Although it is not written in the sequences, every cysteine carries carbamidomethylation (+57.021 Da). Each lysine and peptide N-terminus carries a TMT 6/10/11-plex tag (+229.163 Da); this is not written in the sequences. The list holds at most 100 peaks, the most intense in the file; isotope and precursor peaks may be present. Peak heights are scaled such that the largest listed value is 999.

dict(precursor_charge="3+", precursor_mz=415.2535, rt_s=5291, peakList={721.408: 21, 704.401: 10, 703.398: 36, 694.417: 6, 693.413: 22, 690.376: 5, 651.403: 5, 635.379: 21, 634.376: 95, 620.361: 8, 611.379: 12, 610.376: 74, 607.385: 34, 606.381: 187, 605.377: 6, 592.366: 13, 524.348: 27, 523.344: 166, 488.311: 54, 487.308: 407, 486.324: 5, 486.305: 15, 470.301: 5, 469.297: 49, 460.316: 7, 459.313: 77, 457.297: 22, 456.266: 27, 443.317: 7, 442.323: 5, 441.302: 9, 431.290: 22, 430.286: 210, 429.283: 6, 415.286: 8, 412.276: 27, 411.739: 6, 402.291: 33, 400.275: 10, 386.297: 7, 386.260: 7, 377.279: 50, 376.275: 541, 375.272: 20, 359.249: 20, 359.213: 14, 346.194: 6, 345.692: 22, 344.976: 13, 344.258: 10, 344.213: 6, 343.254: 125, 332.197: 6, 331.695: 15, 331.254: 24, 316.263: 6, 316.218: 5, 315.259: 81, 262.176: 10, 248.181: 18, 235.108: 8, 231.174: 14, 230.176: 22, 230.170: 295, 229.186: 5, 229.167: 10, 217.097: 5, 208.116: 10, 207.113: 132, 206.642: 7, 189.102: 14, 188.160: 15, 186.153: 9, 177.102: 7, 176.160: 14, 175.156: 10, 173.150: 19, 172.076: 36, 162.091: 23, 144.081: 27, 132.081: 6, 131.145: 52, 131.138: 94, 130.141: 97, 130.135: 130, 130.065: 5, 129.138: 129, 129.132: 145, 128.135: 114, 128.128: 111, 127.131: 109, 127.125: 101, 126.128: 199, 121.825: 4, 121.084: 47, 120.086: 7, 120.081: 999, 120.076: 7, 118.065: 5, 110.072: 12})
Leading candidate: LSGFSFK, probability 0.99
PTMs: only the fixed ones; Error: +0.7 ppm; Intensity explained: 90%; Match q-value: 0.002; Protein: Myristoylated alanine-rich C-kinase substrate (MARCKS, P29966); Organism: Homo sapiens; Order taken from the database: none
Annotation: 120.081 Imm-F; 121.084 Imm-F isotope; 126.128 tag reporter; 127.125 tag reporter; 127.131 tag reporter; 128.128 tag reporter; 128.135 tag reporter; 129.132 tag reporter; 129.138 tag reporter; 130.135 tag reporter; 130.141 tag reporter; 131.138 tag reporter; 131.145 tag reporter; 207.113 int. FS-CO; 208.116 int. FS-CO isotope; 217.097 int. FS-H2O; 230.170 whole tag; 231.174 whole tag isotope; 235.108 int. FS; 262.176 y2²⁺; 315.259 a1; 316.263 a1 isotope; 343.254 b1; 344.258 b1 isotope; 359.249 y1-NH3; 376.275 y1; 377.279 y1 isotope; 402.291 a2; 412.276 b2-H2O; 430.286 b2; 431.290 b2 isotope; 459.313 a3; 460.316 a3 isotope; 469.297 b3-H2O; 470.301 b3-H2O isotope; 487.308 b3; 488.311 b3 isotope; 523.344 y2; 524.348 y2 isotope; 592.366 y3-H2O; 606.381 a4; 607.385 a4 isotope; 610.376 y3; 611.379 y3 isotope; 634.376 b4; 635.379 b4 isotope; 693.413 a5; 694.417 a5 isotope; 703.398 b5-H2O; 704.401 b5-H2O isotope; 721.408 b5

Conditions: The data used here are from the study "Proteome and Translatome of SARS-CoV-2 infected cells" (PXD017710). Organism(s): Homo sapiens. Sample conditions: run type: fraction series; material: cells; fraction: 8. The protein sample was treated with trypsin for digestion. Fragment spectra were generated by HCD and measured on Q Exactive HF.